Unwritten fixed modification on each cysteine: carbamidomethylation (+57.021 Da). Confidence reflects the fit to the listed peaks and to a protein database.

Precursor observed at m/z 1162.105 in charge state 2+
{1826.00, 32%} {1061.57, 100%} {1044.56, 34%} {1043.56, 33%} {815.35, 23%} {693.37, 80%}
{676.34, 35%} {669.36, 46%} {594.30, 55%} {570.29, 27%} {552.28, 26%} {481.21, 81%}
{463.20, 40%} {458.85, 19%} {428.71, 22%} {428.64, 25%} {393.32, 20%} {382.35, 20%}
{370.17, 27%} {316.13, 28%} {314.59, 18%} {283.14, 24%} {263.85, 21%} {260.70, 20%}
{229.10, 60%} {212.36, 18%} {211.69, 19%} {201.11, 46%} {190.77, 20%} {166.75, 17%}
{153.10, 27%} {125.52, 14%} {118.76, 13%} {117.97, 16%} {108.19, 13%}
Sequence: QLHSQVPATVPANSSIVLPMSF (toss-up, 50%); else QLHSQVPATVPANSSVILPMSF (long shot, 5%)
Two adjacent residues could be the other way round.
Precursor neutral mass: 2322.195 Da
Annotated peaks for the leading candidate: 201.11 = internal PM-CO, 229.10 = internal PM, 283.14 = internal PAN, 316.13 = internal PMS, 370.17 = internal PANS, 463.20 = y4-H2O, 481.21 = y4, 570.29 = internal PANSSI, 594.30 = b5, 676.34 = b6-NH3, 693.37 = b6, 1043.56 = b10-H2O, 1044.56 = b10-NH3, 1061.57 = b10, 1826.00 = b18-NH3

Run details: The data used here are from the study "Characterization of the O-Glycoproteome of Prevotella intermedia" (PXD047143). Sample organism: Prevotella intermedia ATCC 25611 = DSM 20706. Conditions of this sample: strain: ATCC 25611. The enzyme used for digestion was trypsin. The experiment used Orbitrap Fusion Lumos as its mass spectrometer.